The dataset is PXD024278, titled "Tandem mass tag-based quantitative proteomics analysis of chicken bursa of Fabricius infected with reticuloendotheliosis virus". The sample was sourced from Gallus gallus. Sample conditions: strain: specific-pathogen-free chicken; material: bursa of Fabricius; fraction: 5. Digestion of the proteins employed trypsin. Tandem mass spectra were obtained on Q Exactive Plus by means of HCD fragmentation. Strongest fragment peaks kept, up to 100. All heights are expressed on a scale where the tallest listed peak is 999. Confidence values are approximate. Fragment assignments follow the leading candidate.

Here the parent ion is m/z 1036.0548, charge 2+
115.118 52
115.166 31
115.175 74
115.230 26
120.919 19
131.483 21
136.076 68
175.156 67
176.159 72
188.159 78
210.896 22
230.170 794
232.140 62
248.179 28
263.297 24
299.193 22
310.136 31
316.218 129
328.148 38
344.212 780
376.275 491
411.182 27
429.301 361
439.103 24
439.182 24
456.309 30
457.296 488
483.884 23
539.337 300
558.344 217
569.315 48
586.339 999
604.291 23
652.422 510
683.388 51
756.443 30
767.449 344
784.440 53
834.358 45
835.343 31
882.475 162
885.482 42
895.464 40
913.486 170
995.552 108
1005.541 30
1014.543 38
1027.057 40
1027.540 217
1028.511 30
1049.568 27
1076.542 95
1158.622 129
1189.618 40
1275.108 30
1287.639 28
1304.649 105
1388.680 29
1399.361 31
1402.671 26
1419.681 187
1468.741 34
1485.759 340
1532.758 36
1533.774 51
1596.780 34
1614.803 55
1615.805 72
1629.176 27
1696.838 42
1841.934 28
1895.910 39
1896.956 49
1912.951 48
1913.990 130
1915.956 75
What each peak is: 376.275 y1 +K[TMT6plex], 539.337 y2 +Y, 652.422 y3 +L, 767.449 y4 +D, 882.475 y5 +D, 995.552 y6 +I, 1158.622 y7 +Y, 1485.759 y10 +PTE, 1614.803 y11 +E, 344.212 b1 +[TMT6plex]-N, 457.296 b2 +I, 586.339 b3 +E, 683.388 b4 +P, 784.440 b5 +T, 913.486 b6 +E, 1076.542 b7 +Y, 1189.618 b8 +I, 1304.649 b9 +D, 1419.681 b10 +D, 1532.758 b11 +L, 1468.741 y10-NH3, 1596.780 y11-H2O, 569.315 b3-NH3, 895.464 b6-H2O, 1287.639 b9-NH3, 316.218 a1, 429.301 a2, 558.344 a3, 756.443 a5, 885.482 a6, 1027.540 parent-NH3 2+, 310.136 internal EPT-H2O, 328.148 internal EPT, 136.076 Imm-Y, 230.170 cleaved tag, 1533.774 b11 M+1, 1615.805 y11 M+1
Hits:
1) [TMT6plex]-NIEPTEYIDDLYK[TMT6plex] (confidence 0.99)
Monoisotopic mass: 2070.0927 Da; Matched intensity: 83%; Protein match: Rap guanine nucleotide exchange factor 6 (RAPGEF6, A0A8V0YWD7); Residues: 886-898; Observed mass: 2070.095 Da; Order taken from the database: none